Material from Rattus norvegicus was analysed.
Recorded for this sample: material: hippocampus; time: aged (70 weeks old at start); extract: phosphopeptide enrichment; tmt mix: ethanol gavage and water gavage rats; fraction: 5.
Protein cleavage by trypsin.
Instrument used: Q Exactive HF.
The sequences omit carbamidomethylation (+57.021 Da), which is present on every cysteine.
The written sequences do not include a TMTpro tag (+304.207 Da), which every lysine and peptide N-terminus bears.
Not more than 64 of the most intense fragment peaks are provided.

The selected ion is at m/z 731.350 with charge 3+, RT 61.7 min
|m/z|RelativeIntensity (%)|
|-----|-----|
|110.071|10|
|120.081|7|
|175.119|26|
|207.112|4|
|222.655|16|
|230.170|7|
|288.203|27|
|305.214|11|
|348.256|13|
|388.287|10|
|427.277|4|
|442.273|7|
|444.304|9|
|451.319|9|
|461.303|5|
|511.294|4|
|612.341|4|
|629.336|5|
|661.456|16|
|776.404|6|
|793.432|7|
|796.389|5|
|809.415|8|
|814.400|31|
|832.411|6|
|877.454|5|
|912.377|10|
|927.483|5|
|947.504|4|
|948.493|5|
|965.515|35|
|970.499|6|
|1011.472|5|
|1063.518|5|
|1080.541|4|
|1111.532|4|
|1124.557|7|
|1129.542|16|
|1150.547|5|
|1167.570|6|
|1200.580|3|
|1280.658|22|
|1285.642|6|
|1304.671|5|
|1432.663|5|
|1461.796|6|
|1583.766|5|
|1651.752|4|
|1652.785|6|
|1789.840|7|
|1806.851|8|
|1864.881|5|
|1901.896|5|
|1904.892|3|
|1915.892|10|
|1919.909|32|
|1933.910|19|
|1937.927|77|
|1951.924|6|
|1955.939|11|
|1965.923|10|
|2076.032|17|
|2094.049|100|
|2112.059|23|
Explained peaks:
ion	m/z
y1 +R	175.119
y3 +IR	444.304
y3 2+	222.655
y6 +FSD	793.432
y8 +AT	965.515
y9 +D	1080.541
y10 +S	1167.570
y11 +L	1280.658
y14 +TSD	1583.766
b1 +H	442.273
b5	912.377
y3-NH3	427.277
y5-NH3	629.336
y6-NH3	776.404
y7-NH3	877.454
y8-H2O	947.504
y8-NH3	948.493
y9-NH3	1063.518
y10-NH3	1150.547
y15-H3PO4	1652.785
b2-H3PO4	511.294
b3-H3PO4	612.341
b5-H3PO4	814.400
b6-H3PO4	927.483
b8-H3PO4	1129.542
b9-H3PO4	1200.580
immonium H	110.071
immonium F	120.081
cleaved tag	305.214
Candidate: HS[+79.9663]TSDLSDATFSDIRR (0.70) / HSTS[+79.9663]DLSDATFSDIRR (0.15) / HST[+79.9663]SDLSDATFSDIRR (0.15)
Precursor neutral mass: 2191.028 Da